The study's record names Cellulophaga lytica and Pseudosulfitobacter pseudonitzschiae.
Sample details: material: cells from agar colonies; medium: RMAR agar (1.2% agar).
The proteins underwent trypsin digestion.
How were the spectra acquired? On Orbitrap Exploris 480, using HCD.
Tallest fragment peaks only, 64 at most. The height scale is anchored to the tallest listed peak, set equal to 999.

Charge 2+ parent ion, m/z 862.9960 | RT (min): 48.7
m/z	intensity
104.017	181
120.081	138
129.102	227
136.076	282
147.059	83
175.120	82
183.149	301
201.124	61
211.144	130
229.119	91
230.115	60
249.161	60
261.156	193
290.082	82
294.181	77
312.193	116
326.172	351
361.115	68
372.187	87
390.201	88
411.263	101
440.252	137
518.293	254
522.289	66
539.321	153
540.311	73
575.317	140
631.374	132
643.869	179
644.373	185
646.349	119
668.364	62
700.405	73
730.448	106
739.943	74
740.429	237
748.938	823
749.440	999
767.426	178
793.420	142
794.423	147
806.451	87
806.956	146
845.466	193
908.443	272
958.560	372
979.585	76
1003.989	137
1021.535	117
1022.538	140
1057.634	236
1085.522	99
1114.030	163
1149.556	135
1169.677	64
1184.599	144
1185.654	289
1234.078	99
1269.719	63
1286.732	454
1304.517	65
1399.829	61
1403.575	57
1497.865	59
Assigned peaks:
129.10: y1-H2O+
183.15: int PI-CO
201.12: a2+
211.14: int PI
229.12: b2+
230.12: int TQ
261.16: y2+
294.18: int PIT-H2O
312.19: int PIT
326.17: b3+
372.19: y3-H2O+
390.20: y3+
440.25: int PITQ
518.29: y4+
522.29: b5-H2O+
539.32: int PITQV
540.31: b5+
631.37: y5+
643.87: y11++
644.37: y11++ isotope
668.36: b6+
700.41: y12++
730.45: y6+
739.94: y13-H2O++
740.43: y13-NH3++
748.94: y13++
749.44: y13++ isotope
767.43: b7+
806.45: y14++
806.96: y14++ isotope
845.47: y7+
958.56: y8+
1057.63: y9+
1269.72: y11-NH3+
1286.73: y11+
1399.83: y12+
Leading candidate: IDPITQVLDVIKENK
Certainty: firm, 99%
Mods: none | Formula: C77H133N19O25 | Share of listed intensity explained: 67% | Bonds covered: 13 of 14 | Neutral mass: 1723.977 Da | Order not fixed by the main ion series: N14-K15